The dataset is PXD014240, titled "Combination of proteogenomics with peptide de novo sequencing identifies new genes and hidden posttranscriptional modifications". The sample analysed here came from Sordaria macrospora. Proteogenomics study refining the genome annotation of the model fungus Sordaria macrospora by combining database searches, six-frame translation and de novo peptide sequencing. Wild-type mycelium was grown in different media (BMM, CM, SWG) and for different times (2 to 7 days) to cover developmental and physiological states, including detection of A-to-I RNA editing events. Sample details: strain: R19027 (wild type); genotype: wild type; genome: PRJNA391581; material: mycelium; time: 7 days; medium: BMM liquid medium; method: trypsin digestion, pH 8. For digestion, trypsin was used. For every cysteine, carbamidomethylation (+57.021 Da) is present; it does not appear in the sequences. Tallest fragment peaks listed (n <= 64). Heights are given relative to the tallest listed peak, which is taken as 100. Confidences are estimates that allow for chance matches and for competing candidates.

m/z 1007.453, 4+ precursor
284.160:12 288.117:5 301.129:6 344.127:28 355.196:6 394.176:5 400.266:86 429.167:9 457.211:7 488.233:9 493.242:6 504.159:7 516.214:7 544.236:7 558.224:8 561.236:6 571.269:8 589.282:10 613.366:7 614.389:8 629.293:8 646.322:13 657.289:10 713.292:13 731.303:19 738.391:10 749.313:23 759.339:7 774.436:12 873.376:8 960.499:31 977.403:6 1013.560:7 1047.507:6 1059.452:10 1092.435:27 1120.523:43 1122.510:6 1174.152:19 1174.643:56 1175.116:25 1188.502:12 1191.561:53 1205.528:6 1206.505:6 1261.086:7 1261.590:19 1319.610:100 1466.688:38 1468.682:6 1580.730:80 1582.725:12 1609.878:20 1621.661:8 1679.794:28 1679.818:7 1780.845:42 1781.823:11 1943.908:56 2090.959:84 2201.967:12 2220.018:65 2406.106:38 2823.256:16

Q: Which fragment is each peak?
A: y3 at 400.27 | y5 at 614.39 | y6 at 774.44 | y8 at 960.50 | y9 at 1120.52 | y10 at 1191.56 | y12 at 1319.61 | y13 at 1466.69 | y14 at 1580.73 | y15 at 1679.79 | y16 at 1780.85 | y17 at 1943.91 | y18 at 2090.96 | y19 at 2220.02 | y20 at 2406.11 | b5 at 488.23 | b6 at 589.28 | b7 at 749.31 | b9 at 977.40 | b10 at 1092.44 | b11 at 1205.53 | b15 at 1621.66 | b3-H2O at 284.16 | b4-H2O at 355.20 | b6-H2O at 571.27 | b7-H2O at 731.30 | internal TAD at 288.12 | internal NW at 301.13 | internal PMD at 344.13 | internal PMDL at 457.21 | internal CPMD at 504.16

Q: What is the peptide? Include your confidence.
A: LSTADTCPMDLSSQNWEFYTVNFGAACGECTIPKR
Probability: 99%